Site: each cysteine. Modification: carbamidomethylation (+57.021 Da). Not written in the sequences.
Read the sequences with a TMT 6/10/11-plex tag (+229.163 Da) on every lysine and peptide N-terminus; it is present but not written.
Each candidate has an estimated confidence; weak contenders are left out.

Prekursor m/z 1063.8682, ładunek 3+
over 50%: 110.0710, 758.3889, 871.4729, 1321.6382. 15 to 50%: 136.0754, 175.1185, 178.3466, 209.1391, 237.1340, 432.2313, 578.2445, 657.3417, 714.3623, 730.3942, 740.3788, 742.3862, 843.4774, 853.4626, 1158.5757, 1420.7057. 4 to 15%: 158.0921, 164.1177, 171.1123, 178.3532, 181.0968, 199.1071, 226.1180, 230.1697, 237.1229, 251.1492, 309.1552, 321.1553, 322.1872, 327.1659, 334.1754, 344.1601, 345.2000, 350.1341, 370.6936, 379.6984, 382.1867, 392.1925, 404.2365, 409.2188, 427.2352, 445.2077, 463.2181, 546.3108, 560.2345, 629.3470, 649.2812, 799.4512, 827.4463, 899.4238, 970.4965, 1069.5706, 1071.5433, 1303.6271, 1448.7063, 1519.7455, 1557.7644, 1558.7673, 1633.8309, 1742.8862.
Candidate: DSPQTIPTYTDALHVYSTVEGYIAYR 99%
Chemical formula: C142[13C]4H218N33[15N]O46
Mass error: -1.3 ppm
Intensity explained: 86%
Cleavages seen: 17 of 25
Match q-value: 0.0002
Protein: Caspase-14 (CASP14, P31944)
Protein positions: 154-179
Protein's organism: Homo sapiens
Order not shown by the fragments: P3-Q4, P7-T8, Y9-D11, V19-E20, G21-I23, A24-Y25
Ions assigned:
y1: 175.12
y3: 409.22
y6: 742.39
y8: 970.50
y9: 1071.54
y10: 1158.58
y11: 1321.64
y12: 1420.71
y13: 1557.76
b1: 345.20
b2: 432.23
b4: 657.34
b5: 758.39
b6: 871.47
b8: 1069.57
b11: 1448.71
b12: 1519.75
y1-17: 158.09
y2-17: 321.16
y3-17: 392.19
y11-18: 1303.63
b5-18: 740.38
b6-18: 853.46
a2: 404.24
a4: 629.35
a5: 730.39
a6: 843.48
internal PT-28: 171.11
internal PT-18: 181.10
internal PT: 199.11
internal HV-28: 209.14
internal PQ: 226.12
internal HV: 237.13
internal LH: 251.15
internal PQT-18: 309.16
internal ALH: 322.19
internal PQT: 327.17
internal GYI: 334.18
internal EGY: 350.13
internal PTYT: 463.22
internal PTYTD: 578.24
internal PTYTDA: 649.28
immonium H: 110.07
immonium Y: 136.08
whole tag: 230.17
y13 isotope: 1558.77

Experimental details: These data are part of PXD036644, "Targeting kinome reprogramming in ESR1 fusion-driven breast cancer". Species listed for the study: Homo sapiens and Mus musculus. Cryo-pulverized tumors lysed in 8M urea, LysC/trypsin digested, TMT11 labelled, high-pH RP fractionated (96 to 25 fractions); Fe-NTA phosphopeptide enrichment; Easy-nLC 1200 with Orbitrap Fusion Lumos, HCD. Experimental condition: material: patient-derived xenograft tumor; clinical group: ER-positive breast cancer; fraction: 05. Proteolysis: trypsin. The data were collected using HCD fragmentation.